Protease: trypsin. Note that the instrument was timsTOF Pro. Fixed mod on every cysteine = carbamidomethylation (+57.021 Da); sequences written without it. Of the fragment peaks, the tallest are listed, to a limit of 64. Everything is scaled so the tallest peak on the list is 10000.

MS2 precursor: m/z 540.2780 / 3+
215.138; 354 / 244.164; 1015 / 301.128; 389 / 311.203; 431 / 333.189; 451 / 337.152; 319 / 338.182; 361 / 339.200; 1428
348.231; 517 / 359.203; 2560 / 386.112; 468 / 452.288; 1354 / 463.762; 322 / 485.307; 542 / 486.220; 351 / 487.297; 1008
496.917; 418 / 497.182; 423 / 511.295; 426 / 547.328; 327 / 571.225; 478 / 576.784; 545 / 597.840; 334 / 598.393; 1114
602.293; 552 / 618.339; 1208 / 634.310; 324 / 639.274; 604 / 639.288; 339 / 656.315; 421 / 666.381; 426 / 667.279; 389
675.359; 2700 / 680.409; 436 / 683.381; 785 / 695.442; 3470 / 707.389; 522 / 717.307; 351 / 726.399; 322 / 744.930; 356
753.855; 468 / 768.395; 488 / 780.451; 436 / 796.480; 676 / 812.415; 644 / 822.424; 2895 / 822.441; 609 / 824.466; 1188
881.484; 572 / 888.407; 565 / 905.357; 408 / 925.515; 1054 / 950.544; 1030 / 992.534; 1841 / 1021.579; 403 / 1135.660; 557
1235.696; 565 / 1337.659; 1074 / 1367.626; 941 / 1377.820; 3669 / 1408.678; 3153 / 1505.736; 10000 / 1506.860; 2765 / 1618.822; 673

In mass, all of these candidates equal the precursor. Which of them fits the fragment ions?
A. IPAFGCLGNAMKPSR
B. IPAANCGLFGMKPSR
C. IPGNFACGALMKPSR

It is B, IPAANCGLFGMKPSR. Match counts for b and y ions: 6 for A, 11 for B and 6 for C.

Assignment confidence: high, 99%
Labelled peaks:
1505.736	y14
1408.678	y13
822.424	y7
675.359	y6
359.203	y3
992.534	y9
618.339	y5
1337.659	y12
487.297	y4
1618.822	parent
576.784	y10(2+)
571.225	internal PAANCG
667.279	b7-NH3
338.182	y6(2+)
Probably co-isolated: IEGARPTVTPLGAIPK, charge 3, m/z 540.65; its peaks: y2 244.164, y5 485.307, y6 598.393, y7 695.442, b8 824.466, y14 1377.820, y15 1506.860